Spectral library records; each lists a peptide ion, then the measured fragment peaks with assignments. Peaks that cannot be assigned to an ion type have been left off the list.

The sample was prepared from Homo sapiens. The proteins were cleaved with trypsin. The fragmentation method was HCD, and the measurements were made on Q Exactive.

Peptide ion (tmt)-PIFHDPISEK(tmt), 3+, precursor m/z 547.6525
120.081	44	imm F
230.170	100	whole tag
253.093	26	int(HD)
285.134	11	int(FH)
362.719	11	b4++
376.275	87	y1
412.312	22	a2
420.234	61	b5++
440.306	55	b2
505.318	30	y2
559.380	22	a3
587.375	81	b3
592.350	91	y3
705.436	19	y4
724.433	9	b4
802.486	33	y5
839.460	32	b5
P(correct): 99%

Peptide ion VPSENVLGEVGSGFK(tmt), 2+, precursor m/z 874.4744
167.081	11	int(PS-H2O)
169.133	19	a2
185.092	16	int(PS)
197.128	13	b2
230.170	48	whole tag
244.093	10	int(EN)
284.160	9	b3
296.124	23	int(PSE-H2O)
314.135	22	int(PSE)
331.125	12	int(SEN)
376.276	47	y1
413.203	10	b4
428.178	46	int(PSEN)
499.251	27	a5
509.236	10	b5-H2O
510.218	19	b5-NH3
523.344	16	y2
527.246	57	b5
580.366	35	y3
598.320	26	a6
626.314	13	b6
667.398	22	y4
724.419	86	y5
823.488	56	y6
952.530	17	y7
1009.552	100	y8
1122.635	64	y9
1221.702	9	y10
P(correct): 99%

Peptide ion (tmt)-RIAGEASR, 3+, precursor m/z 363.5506
158.093	51	y1-NH3
159.076	10	int(AS)
175.119	96	y1
187.071	17	int(GE)
193.639	48	b1++
230.170	63	whole tag
245.125	29	y2-NH3
258.108	16	int(AGE)
262.151	38	y2
315.178	9	y3-H2O
333.188	72	y3
378.732	100	b5++
414.250	35	b6++
462.230	36	y4
482.329	90	b2-NH3
501.242	16	y5-H2O
519.253	97	y5
553.367	26	b3-NH3
590.289	42	y6
610.389	34	b4-NH3
703.374	33	y7
756.457	18	b5
P(correct): 99%

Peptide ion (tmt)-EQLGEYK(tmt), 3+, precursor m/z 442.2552
136.076	36	imm Y
159.076	2	int(GE-CO)
187.071	9	int(GE)
230.170	29	whole tag
270.173	3	y2++
331.218	13	a1
359.213	42	b1
376.275	79	y1
459.277	22	a2
469.261	2	b2-H2O
487.271	100	b2
539.339	61	y2
572.362	8	a3
600.355	14	b3
650.375	3	y3-H2O
657.377	22	b4
668.383	7	y3
707.392	4	y4-H2O
725.401	12	y4
758.427	7	a5
786.421	9	b5
P(correct): 99%

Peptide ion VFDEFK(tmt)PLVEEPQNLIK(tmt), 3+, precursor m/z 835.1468
120.081	25	imm F
183.149	18	int(PL-CO)
198.124	9	int(PQ-CO)
211.144	26	int(PL)
219.149	19	a2
226.119	30	int(PQ)
230.170	100	whole tag
243.109	7	int(QN)
247.144	8	b2
263.103	7	int(FD)
310.213	10	int(PLV)
340.162	25	int(PQN)
362.171	9	b3
376.276	99	y1
392.146	7	int(FDE)
439.256	7	int(PLVE)
453.246	10	int(PQNL)
462.790	8	y6-NH3++
471.303	8	y6++
489.360	94	y2
505.334	10	int(FK(tmt))
602.445	32	y3
634.377	13	int(EFK(tmt))
716.488	46	y4
749.404	22	int(DEFK(tmt))
827.520	11	y5-NH3
844.548	7	y5
941.600	37	y6
967.546	17	a6
995.540	45	b6
1205.680	12	b8
1304.745	6	b9
1433.791	10	b10
1562.831	8	b11
P(correct): 99%

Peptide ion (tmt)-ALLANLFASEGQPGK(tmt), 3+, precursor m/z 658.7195
120.081	34	imm F
217.082	7	int(SE)
230.170	51	whole tag
265.678	12	y3++
301.208	8	b1
376.276	90	y1
414.291	16	b2
433.297	26	y2
527.376	28	b3
530.350	100	y3
598.412	28	b4
712.456	90	b5
715.431	12	y5
797.544	7	a6
825.539	43	b6
972.614	11	b7
P(correct): 99%